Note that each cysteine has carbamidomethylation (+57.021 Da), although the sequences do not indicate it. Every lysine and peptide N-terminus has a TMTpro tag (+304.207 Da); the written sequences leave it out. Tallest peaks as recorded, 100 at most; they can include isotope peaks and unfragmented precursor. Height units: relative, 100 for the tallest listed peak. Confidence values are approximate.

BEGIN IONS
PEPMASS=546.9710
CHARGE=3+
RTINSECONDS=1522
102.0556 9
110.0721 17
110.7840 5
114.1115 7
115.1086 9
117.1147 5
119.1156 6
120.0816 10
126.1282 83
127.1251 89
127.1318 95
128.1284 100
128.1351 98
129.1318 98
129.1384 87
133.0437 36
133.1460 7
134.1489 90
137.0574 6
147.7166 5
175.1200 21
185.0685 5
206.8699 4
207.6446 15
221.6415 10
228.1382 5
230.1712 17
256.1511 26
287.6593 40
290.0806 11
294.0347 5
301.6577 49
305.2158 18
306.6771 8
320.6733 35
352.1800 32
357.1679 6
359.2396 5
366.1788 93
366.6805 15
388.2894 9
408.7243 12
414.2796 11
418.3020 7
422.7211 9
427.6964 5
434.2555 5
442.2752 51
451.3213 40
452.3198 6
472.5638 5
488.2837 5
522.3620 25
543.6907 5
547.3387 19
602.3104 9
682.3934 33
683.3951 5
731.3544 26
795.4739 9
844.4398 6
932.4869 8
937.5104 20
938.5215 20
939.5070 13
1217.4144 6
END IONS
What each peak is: 451.32 = y1 +K; 522.36 = y2 +A; 682.39 = y3 +C; 795.47 = y4 +I; 442.28 = b1 +H; 221.64 = b1^2; 602.31 = b2 +C; 301.66 = b2^2; 731.35 = b3 +E; 366.18 = b3^2; 844.44 = b4 +I; 422.72 = b4^2; 357.17 = b3-H2O^2; 939.51 = b5-H2O; 414.28 = a1; 290.08 = int CE; 102.06 = Imm-E; 110.07 = Imm-H; 133.04 = Imm-C(cam); 305.22 = whole tag; 126.13 = tag reporter; 127.13 = tag reporter; 127.13 = tag reporter; 128.13 = tag reporter; 128.14 = tag reporter; 129.13 = tag reporter; 129.14 = tag reporter; 133.15 = tag reporter; 134.15 = tag reporter; 366.68 = b3^2 M+1; 683.40 = y3 M+1
Peptide: HCEIICAK
Chance of being right: 0.99
Not ruled out: none
PTMs: only the fixed ones
Calculated monoisotopic mass: 1637.8879 Da
Error: +2.0 ppm
Intensity explained: 76%
Bond coverage: 7 of 7
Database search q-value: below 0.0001
Neutral mass: 1637.891 Da

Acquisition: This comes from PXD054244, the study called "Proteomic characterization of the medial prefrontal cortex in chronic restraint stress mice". Species: Mus musculus. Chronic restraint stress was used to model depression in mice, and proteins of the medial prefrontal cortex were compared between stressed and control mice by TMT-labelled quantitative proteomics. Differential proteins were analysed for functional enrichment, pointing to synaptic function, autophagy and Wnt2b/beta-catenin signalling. Sample details: material: medial prefrontal cortex. The digest was prepared with trypsin. Instrument of acquisition: Orbitrap Fusion Lumos.